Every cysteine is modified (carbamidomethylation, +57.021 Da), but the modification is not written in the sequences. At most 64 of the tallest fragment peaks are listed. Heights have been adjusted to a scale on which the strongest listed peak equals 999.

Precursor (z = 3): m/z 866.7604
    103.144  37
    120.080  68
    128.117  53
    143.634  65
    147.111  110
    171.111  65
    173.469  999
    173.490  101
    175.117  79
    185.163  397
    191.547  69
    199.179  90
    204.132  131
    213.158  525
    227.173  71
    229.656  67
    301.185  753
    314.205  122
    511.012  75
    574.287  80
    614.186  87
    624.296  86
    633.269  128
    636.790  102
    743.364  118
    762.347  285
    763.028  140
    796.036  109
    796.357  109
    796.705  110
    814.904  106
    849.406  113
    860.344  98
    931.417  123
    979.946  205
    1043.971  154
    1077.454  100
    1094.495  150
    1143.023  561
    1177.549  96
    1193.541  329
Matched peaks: y(1) at 147.111, y(2) at 204.132, y(3) at 301.185, y(17)^2 at 979.946, y(18)^2 at 1043.971, y(19)^2 at 1094.495, y(20)^2 at 1143.023, y(20)^3 at 762.347, y(21)^2 at 1193.541, y(21)^3 at 796.036, b(2) at 213.158, b(3) at 314.205, a(2) at 185.163
Proposed sequence: VLTPTQVQNRPTSVEWEGCDPGK
Conf.: 0.90
Modifications: only the fixed ones
Calculated monoisotopic mass: 2597.2544 Da
Error: +1.9 ppm
Intensity explained: 53%
Observed mass: 2597.259 Da
Order taken from the database: V1-L2, V7-D20

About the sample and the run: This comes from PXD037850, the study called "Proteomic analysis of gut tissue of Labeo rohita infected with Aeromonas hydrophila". The sample originates from Labeo rohita. Conditions of this sample: material: intestine tissue; treatment: vehicle (PBS injection); time: 48 hours post infection. Proteins were digested with trypsin. Spectra from Orbitrap Fusion, fragmentation method HCD.